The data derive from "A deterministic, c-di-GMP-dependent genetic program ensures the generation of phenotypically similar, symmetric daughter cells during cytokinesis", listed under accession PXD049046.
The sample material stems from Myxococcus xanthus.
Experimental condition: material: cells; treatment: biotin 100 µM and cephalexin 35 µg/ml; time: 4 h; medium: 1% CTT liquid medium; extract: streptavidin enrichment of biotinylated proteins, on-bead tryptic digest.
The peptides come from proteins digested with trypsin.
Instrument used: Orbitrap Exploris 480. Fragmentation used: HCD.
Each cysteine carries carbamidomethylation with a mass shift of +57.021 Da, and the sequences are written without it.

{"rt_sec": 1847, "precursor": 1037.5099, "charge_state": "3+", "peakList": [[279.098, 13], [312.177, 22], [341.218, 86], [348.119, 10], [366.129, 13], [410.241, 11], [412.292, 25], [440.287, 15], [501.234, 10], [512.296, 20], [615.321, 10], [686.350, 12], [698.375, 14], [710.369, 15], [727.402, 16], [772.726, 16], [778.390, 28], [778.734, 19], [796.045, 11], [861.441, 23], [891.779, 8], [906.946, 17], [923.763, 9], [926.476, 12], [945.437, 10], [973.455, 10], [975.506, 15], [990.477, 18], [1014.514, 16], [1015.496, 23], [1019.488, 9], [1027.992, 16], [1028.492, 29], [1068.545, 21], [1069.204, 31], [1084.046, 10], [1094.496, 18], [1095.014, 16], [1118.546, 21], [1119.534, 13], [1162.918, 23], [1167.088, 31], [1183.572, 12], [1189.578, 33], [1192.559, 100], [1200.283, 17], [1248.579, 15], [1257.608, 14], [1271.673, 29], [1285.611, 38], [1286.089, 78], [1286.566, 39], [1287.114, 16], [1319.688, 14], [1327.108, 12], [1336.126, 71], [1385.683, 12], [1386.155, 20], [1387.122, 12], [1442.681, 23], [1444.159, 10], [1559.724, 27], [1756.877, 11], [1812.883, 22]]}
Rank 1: ILNVTGEPVDEMGP[Oxidation]VK[Biotin]AQEYWSIHR
How sure: 0.70
Other candidates: ILNVTGEPVDEM[Oxidation]GPVK[Biotin]AQEYWSIHR (confidence 0.20)
Peak identities for the first candidate: 312.18 y(2), 512.30 y(4), 698.38 y(5), 861.44 y(6), 990.48 y(7), 1118.55 y(8), 1189.58 y(9), 1812.88 y(13), 906.95 y(13)^2, 1094.50 y(16)^2, 1192.56 y(18)^2, 1285.61 y(20)^2, 1336.13 y(21)^2, 1442.68 y(23)^2, 341.22 b(3), 440.29 b(4), 727.40 b(7), 973.46 y(7)-17, 1027.99 y(15)-18^2, 1028.49 y(15)-17^2, 1183.57 y(18)-18^2, 1248.58 y(19)-17^2, 1327.11 y(21)-18^2, 710.37 b(7)-17, 412.29 a(4)